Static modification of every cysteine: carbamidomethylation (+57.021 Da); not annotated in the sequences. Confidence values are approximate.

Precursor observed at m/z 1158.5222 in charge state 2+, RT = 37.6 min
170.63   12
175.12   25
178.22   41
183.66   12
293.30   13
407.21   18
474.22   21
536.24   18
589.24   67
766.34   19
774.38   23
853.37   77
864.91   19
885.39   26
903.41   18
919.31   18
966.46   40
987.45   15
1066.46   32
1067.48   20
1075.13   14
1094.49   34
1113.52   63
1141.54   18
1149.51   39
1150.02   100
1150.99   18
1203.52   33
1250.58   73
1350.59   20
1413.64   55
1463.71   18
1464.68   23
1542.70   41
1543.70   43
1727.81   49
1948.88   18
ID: KSEEDGKEYHFISTEEMTR (confidence 99%)
Theoretical neutral mass: 2315.0376 Da
Precursor error: -3.3 ppm
Backbone bonds with an ion: 13 of 18
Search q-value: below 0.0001
Source protein: 55 kDa erythrocyte membrane protein (MPP1, Q00013)
Protein positions: 323-341
Species: Homo sapiens
Neutral mass: 2315.030 Da
Annotation: 175.12 is y(1) | 407.21 is y(3) | 474.22 is b(4) | 536.24 is y(4) | 589.24 is b(5) | 766.34 is y(6) | 853.37 is y(7) | 885.39 is b(8)-H2O | 903.41 is b(8) | 966.46 is y(8) | 1066.46 is b(9) | 1094.49 is y(18) 2+ | 1113.52 is y(9) | 1149.51 is prec-H2O 2+ | 1150.02 is prec-NH3 2+ | 1203.52 is b(10) | 1250.58 is y(10) | 1350.59 is b(11) | 1413.64 is y(11) | 1542.70 is y(12) | 1543.70 is y(12) M+1 | 1727.81 is y(14)

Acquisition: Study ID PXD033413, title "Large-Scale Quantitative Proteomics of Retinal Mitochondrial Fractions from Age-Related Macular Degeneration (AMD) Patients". Sample organism: Homo sapiens. Recorded for this sample: material: retinal pigment epithelium, organelle-enriched fraction; clinical group: early AMD (Minnesota Grading System stage 2). The sample was digested using trypsin. The instrument used was Orbitrap Fusion Lumos.